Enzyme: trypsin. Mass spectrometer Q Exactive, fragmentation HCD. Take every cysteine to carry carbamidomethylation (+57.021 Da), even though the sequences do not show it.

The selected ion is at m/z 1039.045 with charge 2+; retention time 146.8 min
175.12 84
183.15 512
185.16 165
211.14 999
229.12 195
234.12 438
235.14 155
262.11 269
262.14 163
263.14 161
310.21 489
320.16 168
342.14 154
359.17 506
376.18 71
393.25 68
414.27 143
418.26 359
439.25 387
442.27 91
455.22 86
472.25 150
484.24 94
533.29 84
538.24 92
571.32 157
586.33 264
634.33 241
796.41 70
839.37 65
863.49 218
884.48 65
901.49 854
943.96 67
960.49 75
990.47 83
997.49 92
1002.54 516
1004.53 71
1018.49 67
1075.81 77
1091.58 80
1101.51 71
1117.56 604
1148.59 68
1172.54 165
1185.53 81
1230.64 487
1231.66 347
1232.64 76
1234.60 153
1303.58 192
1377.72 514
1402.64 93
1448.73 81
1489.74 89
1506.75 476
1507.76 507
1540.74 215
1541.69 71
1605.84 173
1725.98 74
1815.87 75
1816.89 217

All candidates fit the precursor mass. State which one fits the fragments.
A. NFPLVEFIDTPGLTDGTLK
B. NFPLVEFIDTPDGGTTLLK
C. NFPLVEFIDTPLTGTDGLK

It's A: NFPLVEFIDTPGLTDGTLK. Looking at matched b and y ions, we get 13 for A, 10 for B and 11 for C.

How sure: 0.99
Fragment assignments: [(211.14, "int(PL)"), (901.49, "y9"), (1117.56, "y11"), (1002.54, "y10"), (1377.72, "y13"), (183.15, "int(PL-28)"), (1507.76, "y14+i"), (359.17, "b3"), (310.21, "int(PLV)"), (1230.64, "y12"), (1506.75, "y14"), (234.12, "a2"), (439.25, "int(PLVE)"), (418.26, "y4"), (262.11, "b2"), (634.33, "y6"), (229.12, "int(VE)"), (1605.84, "y15"), (571.32, "b5"), (342.14, "b3-17"), (472.25, "b4"), (484.24, "int(PGLTD)"), (1489.74, "y14-17"), (455.22, "b4-17"), (533.29, "y5"), (376.18, "int(VEF)"), (884.48, "y9-17")]